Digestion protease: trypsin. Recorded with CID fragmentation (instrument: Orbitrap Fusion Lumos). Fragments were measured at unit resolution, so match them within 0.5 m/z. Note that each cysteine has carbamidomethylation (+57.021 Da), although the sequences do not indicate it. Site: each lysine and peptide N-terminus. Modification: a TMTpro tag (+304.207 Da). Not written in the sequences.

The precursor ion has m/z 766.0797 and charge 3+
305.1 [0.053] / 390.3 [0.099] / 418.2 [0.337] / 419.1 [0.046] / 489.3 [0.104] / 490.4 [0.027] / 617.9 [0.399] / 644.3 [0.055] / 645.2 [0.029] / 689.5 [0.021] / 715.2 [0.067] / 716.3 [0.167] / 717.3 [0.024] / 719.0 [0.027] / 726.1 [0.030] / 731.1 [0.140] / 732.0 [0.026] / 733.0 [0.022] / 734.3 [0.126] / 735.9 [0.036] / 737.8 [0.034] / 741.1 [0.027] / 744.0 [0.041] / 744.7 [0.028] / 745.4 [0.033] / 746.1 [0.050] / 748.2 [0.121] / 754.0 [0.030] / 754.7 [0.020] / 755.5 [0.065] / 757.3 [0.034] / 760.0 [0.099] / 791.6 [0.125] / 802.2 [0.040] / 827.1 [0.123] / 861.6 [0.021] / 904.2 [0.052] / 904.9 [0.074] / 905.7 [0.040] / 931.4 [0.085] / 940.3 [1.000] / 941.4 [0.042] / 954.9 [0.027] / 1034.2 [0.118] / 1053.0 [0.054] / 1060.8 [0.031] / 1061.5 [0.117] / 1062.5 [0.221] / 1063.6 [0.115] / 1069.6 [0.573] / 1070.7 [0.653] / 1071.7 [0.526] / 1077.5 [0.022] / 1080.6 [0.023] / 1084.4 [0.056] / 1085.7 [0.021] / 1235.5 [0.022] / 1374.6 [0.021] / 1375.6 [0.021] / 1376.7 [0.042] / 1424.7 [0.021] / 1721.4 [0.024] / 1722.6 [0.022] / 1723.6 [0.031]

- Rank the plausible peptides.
  IPEESSDKSPETVNR, 0.99

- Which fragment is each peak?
  - 390.3: a1
- 418.2: b1
- 419.1: b1 isotope
- 489.3: y4
- 490.4: y4 isotope
- 617.9: y8^2+
- 644.3: b3
- 645.2: b3 isotope
- 715.2: y6
- 719.0: y10^2+
- 745.4: a4
- 748.2: b8^2+
- 755.5: b4-18
- 760.0: precursor-18^3+
- 791.6: b9^2+
- 802.2: y7
- 827.1: y12^2+
- 931.4: y14-17^2+ or y14-18^2+
- 940.3: y14^2+
- 954.9: b12^2+
- 1061.5: b14^2+
- 1062.5: b7
- 1063.6: b7 isotope

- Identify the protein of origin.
  Muscular LMNA-interacting protein (MLIP, Q5VWP3), residues 70 to 84.

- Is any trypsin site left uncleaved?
  missed=1; after K8.

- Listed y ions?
  y4, y6, y7, y8, y10, y12 and y14.